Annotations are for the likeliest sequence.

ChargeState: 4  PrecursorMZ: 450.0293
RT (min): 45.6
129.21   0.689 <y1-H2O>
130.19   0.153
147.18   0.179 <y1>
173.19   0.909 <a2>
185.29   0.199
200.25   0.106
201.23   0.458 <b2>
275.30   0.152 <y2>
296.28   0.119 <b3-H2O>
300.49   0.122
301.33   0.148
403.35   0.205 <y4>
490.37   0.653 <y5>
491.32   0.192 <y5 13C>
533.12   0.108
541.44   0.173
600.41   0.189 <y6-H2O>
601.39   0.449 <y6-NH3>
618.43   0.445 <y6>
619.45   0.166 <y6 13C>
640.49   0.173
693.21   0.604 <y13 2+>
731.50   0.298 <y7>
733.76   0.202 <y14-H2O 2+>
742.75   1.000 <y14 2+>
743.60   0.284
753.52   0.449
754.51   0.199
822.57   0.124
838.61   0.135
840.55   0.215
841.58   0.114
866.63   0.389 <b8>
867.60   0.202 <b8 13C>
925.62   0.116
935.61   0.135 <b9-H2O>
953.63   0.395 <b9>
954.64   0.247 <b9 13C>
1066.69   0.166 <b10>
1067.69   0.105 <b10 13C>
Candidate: LSLVIRSPSLLQSGAKK
Probability correct: 99%
Modified residues: none; Elemental formula: C80H145N23O23; Mass error: -0.2 ppm; Bonds covered: 11 of 16; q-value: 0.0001; Protein: Myb-binding protein 1A (MYBBP1A, Q9BQG0); Organism: Homo sapiens; Observed mass: 1796.088 Da

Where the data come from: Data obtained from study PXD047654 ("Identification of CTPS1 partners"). Biological source: Homo sapiens. Recorded for this sample: strain: HEK293T; material: cells; extract: GFP-Trap immunoprecipitate, on-bead tryptic digest. Cleavage enzyme: trypsin. MS2 spectra: HCD, acquired on Orbitrap Fusion. Fragment masses are of low resolution, good to about 0.5 m/z.